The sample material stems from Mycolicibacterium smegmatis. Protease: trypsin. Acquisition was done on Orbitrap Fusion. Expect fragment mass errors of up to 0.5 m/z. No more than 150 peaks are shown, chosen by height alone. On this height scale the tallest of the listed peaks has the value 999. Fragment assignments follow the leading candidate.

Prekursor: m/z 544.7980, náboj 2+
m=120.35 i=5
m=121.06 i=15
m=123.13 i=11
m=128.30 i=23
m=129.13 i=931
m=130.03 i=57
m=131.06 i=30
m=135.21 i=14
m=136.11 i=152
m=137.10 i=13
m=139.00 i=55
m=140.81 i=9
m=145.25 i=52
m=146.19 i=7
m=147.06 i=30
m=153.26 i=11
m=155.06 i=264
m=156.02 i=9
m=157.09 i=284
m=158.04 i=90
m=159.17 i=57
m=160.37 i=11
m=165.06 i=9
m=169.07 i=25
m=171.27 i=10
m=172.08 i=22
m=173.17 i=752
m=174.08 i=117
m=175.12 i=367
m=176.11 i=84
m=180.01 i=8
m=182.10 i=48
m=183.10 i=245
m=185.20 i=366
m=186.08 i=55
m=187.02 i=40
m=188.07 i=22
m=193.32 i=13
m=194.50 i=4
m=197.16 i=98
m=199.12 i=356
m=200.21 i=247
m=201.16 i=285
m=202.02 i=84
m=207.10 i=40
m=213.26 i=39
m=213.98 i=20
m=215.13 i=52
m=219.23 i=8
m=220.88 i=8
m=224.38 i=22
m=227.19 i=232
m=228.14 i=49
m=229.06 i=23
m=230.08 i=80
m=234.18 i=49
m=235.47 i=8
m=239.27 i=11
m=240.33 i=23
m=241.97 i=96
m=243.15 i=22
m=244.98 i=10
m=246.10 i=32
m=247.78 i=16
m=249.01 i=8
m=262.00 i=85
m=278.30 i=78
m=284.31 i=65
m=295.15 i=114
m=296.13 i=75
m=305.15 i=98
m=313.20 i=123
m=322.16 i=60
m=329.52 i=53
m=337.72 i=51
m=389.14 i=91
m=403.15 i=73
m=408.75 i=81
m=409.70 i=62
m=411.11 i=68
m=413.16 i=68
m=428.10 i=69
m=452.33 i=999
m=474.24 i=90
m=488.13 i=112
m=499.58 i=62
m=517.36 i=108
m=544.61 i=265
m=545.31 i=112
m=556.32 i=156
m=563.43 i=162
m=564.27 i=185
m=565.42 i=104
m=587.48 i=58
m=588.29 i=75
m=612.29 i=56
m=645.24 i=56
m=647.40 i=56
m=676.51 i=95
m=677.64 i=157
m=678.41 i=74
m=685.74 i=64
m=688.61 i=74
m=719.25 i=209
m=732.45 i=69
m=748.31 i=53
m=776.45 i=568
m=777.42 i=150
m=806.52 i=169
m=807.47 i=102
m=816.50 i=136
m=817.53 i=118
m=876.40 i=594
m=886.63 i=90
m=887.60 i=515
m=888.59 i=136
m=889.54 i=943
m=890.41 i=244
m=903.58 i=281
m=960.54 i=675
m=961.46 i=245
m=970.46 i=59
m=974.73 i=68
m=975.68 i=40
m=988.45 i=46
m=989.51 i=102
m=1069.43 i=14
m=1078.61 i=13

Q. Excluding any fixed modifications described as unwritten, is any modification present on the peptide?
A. No reportable modification.

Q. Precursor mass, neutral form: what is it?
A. Multiplying (m/z − 1.00728) by 2 gives a neutral mass of 1087.581 Da.

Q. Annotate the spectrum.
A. 136.11 Y immonium, 157.09 y1-H2O, 175.12 y1, 182.10 b2-H2O, 183.10 b2-NH3, 200.21 b2, 313.20 b3, 322.16 y2, 556.32 y4, 719.25 y5, 776.45 y6, 777.42 y6 13C, 889.54 y7, 890.41 y7 13C, 960.54 y8, 961.46 y8 13C

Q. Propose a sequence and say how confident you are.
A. KALGYFSFR
Confidence: very strong